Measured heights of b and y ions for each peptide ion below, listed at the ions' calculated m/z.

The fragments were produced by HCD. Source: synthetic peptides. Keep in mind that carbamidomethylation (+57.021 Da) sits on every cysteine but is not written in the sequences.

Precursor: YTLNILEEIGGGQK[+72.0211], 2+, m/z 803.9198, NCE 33
265.118	282	b2
378.202	44	b3
492.245	172	b4
605.329	101	b5
718.413	13	b6
760.384	263	y7
889.426	550	y8
1002.510	999	y9
1089.583	13	b9
1115.594	263	y10
1229.637	323	y11
1342.721	183	y12
1443.769	43	y13

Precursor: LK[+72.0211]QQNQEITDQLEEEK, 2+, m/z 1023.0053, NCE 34
147.113	654	y1
276.155	296	y2
314.207	999	b2
442.266	338	b3
534.241	657	y4
647.325	349	y5
890.410	553	y7
991.458	915	y8
1104.542	329	y9
1233.584	387	y10

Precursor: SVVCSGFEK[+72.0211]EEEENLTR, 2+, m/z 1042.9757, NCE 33
175.119	531	y1
187.108	873	b2
276.167	237	y2
286.176	330	b3
389.251	108	y3
503.294	270	y4
632.336	267	y5
761.379	476	y6
890.421	668	y7
1019.464	702	y8
1219.580	999	y9
1348.623	721	y10
1495.691	390	y11
1552.713	665	y12
1639.745	605	y13